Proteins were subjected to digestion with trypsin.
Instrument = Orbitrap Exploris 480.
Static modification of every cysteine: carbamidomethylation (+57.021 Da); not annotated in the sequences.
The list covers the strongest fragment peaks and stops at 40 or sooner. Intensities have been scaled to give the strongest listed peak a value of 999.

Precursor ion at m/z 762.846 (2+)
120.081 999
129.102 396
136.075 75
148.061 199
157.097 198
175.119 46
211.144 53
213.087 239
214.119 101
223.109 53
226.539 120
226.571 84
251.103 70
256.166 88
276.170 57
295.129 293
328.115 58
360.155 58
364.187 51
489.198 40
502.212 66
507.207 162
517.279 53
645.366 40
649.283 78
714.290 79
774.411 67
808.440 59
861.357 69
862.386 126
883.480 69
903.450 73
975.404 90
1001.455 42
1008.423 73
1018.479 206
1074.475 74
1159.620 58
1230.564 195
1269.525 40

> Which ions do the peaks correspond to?
148.06,y1 +E
295.13,y2 +F
507.21,y4 +PD
1008.42,y8
1269.53,y10 +NF
157.10,b2 +GV
256.17,b3 +V
517.28,b5 +NF
645.37,b6 +K
774.41,b7 +E
903.45,b8 +E
1018.48,b9 +D
1230.56,b11 +PD
489.20,y4-H2O
1001.46,b9-NH3
129.10,a2
213.09,int DP
214.12,int VN
276.17,int FK
328.12,int DPD
360.16,int PDF
502.21,int KEED
120.08,immonium F

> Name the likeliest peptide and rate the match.
1) GVVNFKEEDPDFE [high, 99%]